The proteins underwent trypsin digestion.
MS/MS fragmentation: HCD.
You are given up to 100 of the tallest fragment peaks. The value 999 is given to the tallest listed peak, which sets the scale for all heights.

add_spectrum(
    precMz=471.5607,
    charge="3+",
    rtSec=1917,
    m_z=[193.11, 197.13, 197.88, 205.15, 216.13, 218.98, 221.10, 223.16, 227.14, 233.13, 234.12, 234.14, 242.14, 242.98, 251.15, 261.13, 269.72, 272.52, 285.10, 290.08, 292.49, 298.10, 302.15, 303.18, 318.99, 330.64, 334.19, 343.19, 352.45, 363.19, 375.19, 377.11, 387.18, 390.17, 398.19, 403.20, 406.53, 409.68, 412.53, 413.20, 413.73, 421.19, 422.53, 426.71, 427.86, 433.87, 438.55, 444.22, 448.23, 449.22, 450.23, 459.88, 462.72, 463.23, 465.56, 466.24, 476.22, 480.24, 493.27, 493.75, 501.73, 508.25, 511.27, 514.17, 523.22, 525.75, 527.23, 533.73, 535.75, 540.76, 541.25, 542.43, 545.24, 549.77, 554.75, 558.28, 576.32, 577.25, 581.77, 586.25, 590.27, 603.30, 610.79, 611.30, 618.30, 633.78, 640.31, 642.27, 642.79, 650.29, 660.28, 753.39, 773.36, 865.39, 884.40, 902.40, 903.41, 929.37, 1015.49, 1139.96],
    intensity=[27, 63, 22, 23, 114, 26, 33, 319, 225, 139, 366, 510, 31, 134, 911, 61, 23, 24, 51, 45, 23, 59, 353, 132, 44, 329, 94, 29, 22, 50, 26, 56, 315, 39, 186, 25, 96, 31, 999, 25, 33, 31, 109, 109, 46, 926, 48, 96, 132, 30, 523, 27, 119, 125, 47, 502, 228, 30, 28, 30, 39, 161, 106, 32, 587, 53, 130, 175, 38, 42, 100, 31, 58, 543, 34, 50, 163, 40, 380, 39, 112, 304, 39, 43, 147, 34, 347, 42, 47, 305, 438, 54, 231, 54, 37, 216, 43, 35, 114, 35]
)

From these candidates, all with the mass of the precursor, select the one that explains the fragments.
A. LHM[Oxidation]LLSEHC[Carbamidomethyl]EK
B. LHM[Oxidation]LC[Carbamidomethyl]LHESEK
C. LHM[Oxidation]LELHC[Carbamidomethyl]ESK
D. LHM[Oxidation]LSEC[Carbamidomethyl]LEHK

Option C: LHM[Oxidation]LELHC[Carbamidomethyl]ESK. The matched b and y ions number 9 for A, 11 for B, 20 for C and 9 for D.

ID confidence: confident, 99%
What each peak is:
234.14	y2
363.19	y3
523.22	y4
660.28	y5
330.64	y5(2+)
773.36	y6
387.18	y6(2+)
902.40	y7
1015.49	y8
508.25	y8(2+)
581.77	y9(2+)
650.29	y10(2+)
433.87	y10(3+)
251.15	b2
398.19	b3
511.27	b4
640.31	b5
753.39	b6
525.75	b8(2+)
590.27	b9(2+)
633.78	b10(2+)
216.13	y2-H2O
642.27	y5-H2O
884.40	y7-H2O
549.77	y9-CH4SO(2+)
618.30	y10-CH4SO(2+)
334.19	b3-CH4SO
576.32	b5-CH4SO
223.16	a2
450.23	precursor-CH4SO(3+)
465.56	precursor-H2O(3+)
233.13	int(M[Oxidation]L-CO)
261.13	int(M[Oxidation]L)
285.10	int(HM[Oxidation])
290.08	int(C[Carbamidomethyl]E)
298.10	int(HC[Carbamidomethyl])
377.11	int(C[Carbamidomethyl]ES)
390.17	int(M[Oxidation]LE)
514.17	int(HC[Carbamidomethyl]ES)
527.23	int(HM[Oxidation]LE)